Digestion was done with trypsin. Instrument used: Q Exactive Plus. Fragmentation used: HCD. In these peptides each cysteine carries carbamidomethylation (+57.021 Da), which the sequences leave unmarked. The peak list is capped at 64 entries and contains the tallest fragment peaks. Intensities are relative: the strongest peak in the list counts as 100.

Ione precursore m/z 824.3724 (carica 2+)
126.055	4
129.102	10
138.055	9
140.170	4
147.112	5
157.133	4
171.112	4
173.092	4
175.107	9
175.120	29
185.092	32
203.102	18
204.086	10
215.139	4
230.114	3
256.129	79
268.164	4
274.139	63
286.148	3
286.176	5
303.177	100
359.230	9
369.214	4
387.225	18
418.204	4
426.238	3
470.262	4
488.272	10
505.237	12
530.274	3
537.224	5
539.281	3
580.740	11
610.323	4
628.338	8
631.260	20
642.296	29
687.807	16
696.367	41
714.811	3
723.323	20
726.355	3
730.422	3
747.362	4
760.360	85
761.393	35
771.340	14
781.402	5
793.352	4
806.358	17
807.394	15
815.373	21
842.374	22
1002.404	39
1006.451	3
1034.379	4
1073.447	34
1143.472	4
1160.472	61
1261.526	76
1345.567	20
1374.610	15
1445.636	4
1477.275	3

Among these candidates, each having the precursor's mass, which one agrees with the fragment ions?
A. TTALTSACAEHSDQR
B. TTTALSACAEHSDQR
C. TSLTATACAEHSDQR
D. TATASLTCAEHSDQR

(A)
Compare the matched b and y ions: 24 for A, 19 for B, 13 for C and 15 for D.

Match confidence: confident, 99%
Matched peaks: [(173.092, "int(TA)"), (175.107, "a(2)"), (175.120, "y(1)"), (185.092, "b(2)-H2O"), (203.102, "b(2)"), (215.139, "int(LT)"), (256.129, "b(3)-H2O"), (268.164, "int(TAL-H2O)"), (274.139, "b(3)"), (286.148, "y(2)-NH3"), (286.176, "int(TAL)"), (303.177, "y(2)"), (359.230, "a(4)"), (369.214, "b(4)-H2O"), (387.225, "b(4)"), (418.204, "y(3)"), (470.262, "b(5)-H2O"), (488.272, "b(5)"), (505.237, "y(4)"), (537.224, "y(9)++"), (580.740, "y(10)++"), (631.260, "y(11)++"), (642.296, "y(5)"), (687.807, "y(12)++"), (714.811, "y(13)-NH3++"), (723.323, "y(13)++"), (771.340, "y(6)"), (815.373, "p-H2O++"), (842.374, "y(7)"), (1002.404, "y(8)"), (1006.451, "b(10)"), (1073.447, "y(9)"), (1160.472, "y(10)"), (1261.526, "y(11)"), (1345.567, "b(13)"), (1374.610, "y(12)"), (1445.636, "y(13)")]